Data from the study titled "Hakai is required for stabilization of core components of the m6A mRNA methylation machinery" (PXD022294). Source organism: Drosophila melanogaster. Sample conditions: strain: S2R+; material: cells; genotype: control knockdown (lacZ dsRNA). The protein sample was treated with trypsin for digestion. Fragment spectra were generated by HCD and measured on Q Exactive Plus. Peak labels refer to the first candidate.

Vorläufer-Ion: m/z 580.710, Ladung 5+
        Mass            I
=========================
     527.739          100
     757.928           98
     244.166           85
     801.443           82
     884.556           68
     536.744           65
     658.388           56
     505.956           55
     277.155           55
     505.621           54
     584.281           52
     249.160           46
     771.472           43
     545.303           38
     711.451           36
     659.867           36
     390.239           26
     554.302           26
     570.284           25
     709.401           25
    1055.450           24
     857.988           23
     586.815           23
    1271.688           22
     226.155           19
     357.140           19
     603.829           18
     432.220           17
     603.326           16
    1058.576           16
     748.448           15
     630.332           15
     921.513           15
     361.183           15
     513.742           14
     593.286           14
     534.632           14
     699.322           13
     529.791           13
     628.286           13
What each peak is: 527.739: b10-H2O^2, 757.928: y13^2, 244.166: y2, 801.443: y14^2, 536.744: b10^2, 505.956: y13^3 isotope, 505.621: y13^3, 584.281: b11-H2O^2, 659.867: y11^2, 709.401: y12^2, 1055.450: b10-NH3, 857.988: y15^2, 226.155: y2-H2O, 357.140: b4-NH3, 603.829: y10^2 isotope, 603.326: y10^2, 1058.576: y9, 921.513: y8, 593.286: b11^2, 534.632: y14^3, 529.791: y9^2
Putative IDs:
* QSSAAYHVNNLLSPVLFHEALQHVPK [90%]
PTMs: none
Elemental formula: C132H203N37O37
Bonds covered: 10 of 25
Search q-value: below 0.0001
Measured neutral mass: 2898.514 Da
Order not fixed by the main ion series: Q1-N10, E19-V24, P25-K26
Likely also present: YLLLLIAGER/2 at m/z 580.86, with 277.155: b2, 361.183: y3, 390.239: b3, 432.220: y4, 545.303: y5, 658.388: y6, 771.472: y7, 884.556: y8